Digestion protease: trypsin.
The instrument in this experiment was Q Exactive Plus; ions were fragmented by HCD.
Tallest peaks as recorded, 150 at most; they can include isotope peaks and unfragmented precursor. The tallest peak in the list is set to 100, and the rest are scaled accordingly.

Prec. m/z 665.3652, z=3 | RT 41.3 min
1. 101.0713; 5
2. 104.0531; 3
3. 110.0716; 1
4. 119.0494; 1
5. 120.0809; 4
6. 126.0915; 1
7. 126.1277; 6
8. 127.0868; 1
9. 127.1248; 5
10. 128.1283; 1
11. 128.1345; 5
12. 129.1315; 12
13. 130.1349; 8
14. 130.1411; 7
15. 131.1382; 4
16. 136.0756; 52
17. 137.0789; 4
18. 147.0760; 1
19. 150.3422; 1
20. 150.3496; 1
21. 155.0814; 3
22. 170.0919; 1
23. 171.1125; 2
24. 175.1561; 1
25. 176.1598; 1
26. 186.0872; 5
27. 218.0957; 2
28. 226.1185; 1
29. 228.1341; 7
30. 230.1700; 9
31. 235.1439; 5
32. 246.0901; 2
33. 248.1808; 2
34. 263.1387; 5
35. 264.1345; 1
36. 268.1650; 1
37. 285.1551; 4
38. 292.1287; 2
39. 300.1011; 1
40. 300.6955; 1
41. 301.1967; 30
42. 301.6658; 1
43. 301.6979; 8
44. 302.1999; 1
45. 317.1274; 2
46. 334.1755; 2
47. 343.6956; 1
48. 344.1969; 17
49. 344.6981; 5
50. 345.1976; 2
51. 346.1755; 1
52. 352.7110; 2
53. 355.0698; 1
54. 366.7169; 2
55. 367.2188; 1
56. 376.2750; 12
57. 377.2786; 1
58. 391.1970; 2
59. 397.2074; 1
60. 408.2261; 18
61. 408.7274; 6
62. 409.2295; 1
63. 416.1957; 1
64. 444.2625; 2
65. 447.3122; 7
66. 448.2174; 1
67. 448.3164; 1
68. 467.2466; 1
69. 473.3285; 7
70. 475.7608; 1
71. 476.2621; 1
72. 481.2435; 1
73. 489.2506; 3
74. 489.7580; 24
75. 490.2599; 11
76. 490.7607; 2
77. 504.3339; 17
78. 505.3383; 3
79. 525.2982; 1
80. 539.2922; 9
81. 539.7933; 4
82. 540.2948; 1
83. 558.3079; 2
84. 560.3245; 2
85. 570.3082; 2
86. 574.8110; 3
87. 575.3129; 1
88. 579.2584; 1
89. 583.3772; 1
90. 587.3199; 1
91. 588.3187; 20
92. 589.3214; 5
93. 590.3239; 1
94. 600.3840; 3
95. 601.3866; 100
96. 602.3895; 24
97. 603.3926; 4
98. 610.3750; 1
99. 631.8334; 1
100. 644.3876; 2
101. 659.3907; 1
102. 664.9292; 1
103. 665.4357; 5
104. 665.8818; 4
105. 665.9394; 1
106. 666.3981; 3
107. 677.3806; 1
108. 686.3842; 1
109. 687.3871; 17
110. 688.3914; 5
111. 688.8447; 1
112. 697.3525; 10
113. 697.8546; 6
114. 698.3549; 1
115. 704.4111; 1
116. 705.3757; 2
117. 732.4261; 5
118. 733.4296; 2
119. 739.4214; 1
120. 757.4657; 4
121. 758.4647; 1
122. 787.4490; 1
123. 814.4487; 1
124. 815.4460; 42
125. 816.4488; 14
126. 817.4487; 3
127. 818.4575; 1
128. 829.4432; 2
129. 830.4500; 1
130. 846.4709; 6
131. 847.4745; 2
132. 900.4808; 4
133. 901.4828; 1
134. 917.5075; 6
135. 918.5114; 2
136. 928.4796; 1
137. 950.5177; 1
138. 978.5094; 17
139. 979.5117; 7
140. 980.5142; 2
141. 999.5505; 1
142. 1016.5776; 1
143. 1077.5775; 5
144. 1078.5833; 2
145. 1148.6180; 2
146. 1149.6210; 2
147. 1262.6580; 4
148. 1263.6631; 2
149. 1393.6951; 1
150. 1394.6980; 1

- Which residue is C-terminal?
  Lysine, written K.

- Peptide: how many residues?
  Residue count: 15.

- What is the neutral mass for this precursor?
  1993.074 Da, i.e. (m/z − 1.00728) × 3.

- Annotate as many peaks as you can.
  376.2750 [y1+ +K[TMT6plex]]; 447.3122 [y2+ +A]; 504.3339 [y3+ +G]; 601.3866 [y4+ +P]; 301.1967 [y4++]; 732.4261 [y5+ +M]; 366.7169 [y5++]; 846.4709 [y6+ +N]; 917.5075 [y7+ +A]; 1016.5776 [y8+ +V]; 489.2506 [b3+ +[TMT6plex]-DGS]; 588.3187 [b4+ +V]; 687.3871 [b5+ +V]; 815.4460 [b6+ +Q]; 978.5094 [b7+ +Y]; 1077.5775 [b8+ +V]; 1148.6180 [b9+ +A]; 1262.6580 [b10+ +N]; 1393.6951 [b11+ +M]; 583.3772 [y4-H2O+]; 829.4432 [y6-NH3+]; 900.4808 [y7-NH3+]; 999.5505 [y8-NH3+]; 570.3082 [b4-H2O+]; 560.3245 [a4+]; 659.3907 [a5+]; 787.4490 [a6+]; 950.5177 [a7+]; 127.0868 [internal-PG-CO]; 155.0814 [internal-PG]; 171.1125 [internal-VA]; 186.0872 [internal-AN]; 218.0957 [internal-NM-CO]; 226.1185 [internal-PGA]; 228.1341 [internal-VQ]; 235.1439 [internal-YV-CO]; 246.0901 [internal-NM]; 263.1387 [internal-YV]; 264.1345 [internal-QY-CO]; 285.1551 [internal-VAN]; 292.1287 [internal-QY]; 317.1274 [internal-ANM]; 334.1755 [internal-YVA]; 391.1970 [internal-VQY]; 416.1957 [internal-VANM]; 448.2174 [internal-YVAN]; 101.0713 [imm Q]; 104.0531 [imm M]; 136.0756 [imm Y]; 230.1700 [tag ion]; 126.1277 [tag reporter]; 127.1248 [tag reporter]; 128.1283 [tag reporter]; 128.1345 [tag reporter]; 129.1315 [tag reporter]; 130.1349 [tag reporter]; 130.1411 [tag reporter]; 131.1382 [tag reporter]; 137.0789 [imm Y isotope]; 301.6979 [y4++ isotope]; 302.1999 [y4++ 2nd isotope]; 367.2188 [y5++ isotope]; 377.2786 [y1+ isotope]; 448.3164 [y2+ isotope]; 505.3383 [y3+ isotope]; 589.3214 [b4+ isotope]; 590.3239 [b4+ 2nd isotope]; 602.3895 [y4+ isotope]; 603.3926 [y4+ 2nd isotope]; 688.3914 [b5+ isotope]; 733.4296 [y5+ isotope]; 816.4488 [b6+ isotope]; 817.4487 [b6+ 2nd isotope]; 818.4575 [b6+ 3rd isotope]; 830.4500 [y6-NH3+ isotope]; 847.4745 [y6+ isotope]; 901.4828 [y7-NH3+ isotope]; 918.5114 [y7+ isotope]; 979.5117 [b7+ isotope]; 980.5142 [b7+ 2nd isotope]; 1078.5833 [b8+ isotope]; 1149.6210 [b9+ isotope]; 1263.6631 [b10+ isotope]; 1394.6980 [b11+ isotope]

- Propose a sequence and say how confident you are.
  [TMT6plex]-DGSVVQYVANMPGAK[TMT6plex] (very high)

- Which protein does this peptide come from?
  ABC transporter substrate-binding protein (E8L03_18660, A0ABX6NM77), residues 101 to 115 (other genes whose proteins hold it: 2).

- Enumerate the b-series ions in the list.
  b3, b4, b5, b6, b7, b8, b9, b10 and b11.

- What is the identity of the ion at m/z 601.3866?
  The signal at m/z 601.3866 corresponds to y4+, namely the last 4 residues (PGAK), charge 1+.

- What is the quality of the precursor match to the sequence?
  The calculated value is m/z 665.3642, and the resulting error is +1.5 ppm.